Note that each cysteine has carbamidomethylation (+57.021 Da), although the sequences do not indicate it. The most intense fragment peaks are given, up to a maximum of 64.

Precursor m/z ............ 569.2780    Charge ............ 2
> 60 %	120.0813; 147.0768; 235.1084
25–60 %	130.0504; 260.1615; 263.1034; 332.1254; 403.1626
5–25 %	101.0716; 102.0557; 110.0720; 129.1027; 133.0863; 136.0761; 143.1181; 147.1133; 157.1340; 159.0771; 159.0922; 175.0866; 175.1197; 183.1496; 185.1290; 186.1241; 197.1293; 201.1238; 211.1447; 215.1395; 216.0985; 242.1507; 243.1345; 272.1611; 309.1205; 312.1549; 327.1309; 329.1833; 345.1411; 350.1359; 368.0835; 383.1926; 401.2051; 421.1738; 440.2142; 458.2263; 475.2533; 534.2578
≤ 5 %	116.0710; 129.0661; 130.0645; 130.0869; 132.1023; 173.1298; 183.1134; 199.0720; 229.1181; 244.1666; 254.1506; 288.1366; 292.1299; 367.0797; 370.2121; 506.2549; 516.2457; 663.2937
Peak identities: Imm-Q (101.0716); Imm-E (102.0557); Imm-F (120.0813); y1-H2O (129.0661); y1-NH3 (130.0504); y1 (147.0768); int(AL-CO) (157.1340); int(SA) (159.0771); int(AL) (185.1290); int(SQ) (216.0985); a2 (235.1084); y2-H2O (242.1507); y2-NH3 (243.1345); int(SAL-H2O) (254.1506); y2 (260.1615); b2 (263.1034); int(SAL) (272.1611); int(ESQ-H2O) (327.1309); int(SQL) (329.1833); b3-H2O (332.1254); int(ESQ) (345.1411); b3 (350.1359); y3-H2O (370.2121); int(SALE) (401.2051); b4-H2O (403.1626); b4 (421.1738); y4-NH3 (458.2263); y4 (475.2533); b5-H2O (516.2457); b5 (534.2578)
Candidates, best first: {"DFSALESQLQ": 0.99}
Modifications: none
Theoretical neutral mass: 1136.5350 Da
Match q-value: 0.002
Source protein: Myosin-9 (MYH9, P35579)
Position in protein: 1302-1311
Cleavage: one end was not made by the enzyme
Residues whose order the peaks leave open: D1-F2, S7-Q8

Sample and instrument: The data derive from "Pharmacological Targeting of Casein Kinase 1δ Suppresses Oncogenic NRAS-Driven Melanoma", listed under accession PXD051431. The biological source of the sample is Homo sapiens. Experimental condition: strain: SK-MEL-103; material: cells; treatment: bait: FLAG-S-NRAS Q61R; extract: tandem affinity purification (anti-FLAG then S-protein). Proteins were digested with trypsin. Setup: Q Exactive, HCD.